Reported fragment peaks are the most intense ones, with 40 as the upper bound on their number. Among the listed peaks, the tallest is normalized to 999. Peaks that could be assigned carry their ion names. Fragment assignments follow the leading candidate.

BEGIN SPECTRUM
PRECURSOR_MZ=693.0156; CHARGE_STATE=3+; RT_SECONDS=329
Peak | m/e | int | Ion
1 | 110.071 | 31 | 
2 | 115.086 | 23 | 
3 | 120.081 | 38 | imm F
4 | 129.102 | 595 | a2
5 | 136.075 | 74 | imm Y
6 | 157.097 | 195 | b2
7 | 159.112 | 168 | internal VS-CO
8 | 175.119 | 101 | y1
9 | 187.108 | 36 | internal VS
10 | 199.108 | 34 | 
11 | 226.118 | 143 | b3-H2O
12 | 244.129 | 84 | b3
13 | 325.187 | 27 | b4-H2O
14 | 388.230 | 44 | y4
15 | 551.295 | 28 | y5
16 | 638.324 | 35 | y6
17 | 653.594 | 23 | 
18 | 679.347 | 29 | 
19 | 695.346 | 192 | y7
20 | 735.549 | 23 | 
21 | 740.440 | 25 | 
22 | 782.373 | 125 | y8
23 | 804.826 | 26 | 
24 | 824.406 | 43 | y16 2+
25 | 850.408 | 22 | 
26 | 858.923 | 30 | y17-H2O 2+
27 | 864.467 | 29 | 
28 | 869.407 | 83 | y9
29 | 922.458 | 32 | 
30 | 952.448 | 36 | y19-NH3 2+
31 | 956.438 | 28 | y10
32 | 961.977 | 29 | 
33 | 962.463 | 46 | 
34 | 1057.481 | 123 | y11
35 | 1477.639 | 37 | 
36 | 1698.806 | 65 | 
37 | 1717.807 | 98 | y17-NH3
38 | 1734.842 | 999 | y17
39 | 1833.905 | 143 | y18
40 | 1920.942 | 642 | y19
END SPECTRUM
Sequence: GVSVSSTRFVTSSSGSYGGVR (secure)
PTMs: none; Elemental formula: C87H141N27O32; Calculated monoisotopic mass: 2076.0236 Da; Matched intensity: 90%; Bond coverage: 13 of 20; Organism: Mus musculus

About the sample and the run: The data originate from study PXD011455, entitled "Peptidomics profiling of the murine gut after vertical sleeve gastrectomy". Sample origin: Mus musculus. The sample: extract: 80% acetonitrile supernatant, HLB solid phase extraction, reduced and alkylated peptides. Protein cleavage by trypsin. Data were collected on Q Exactive.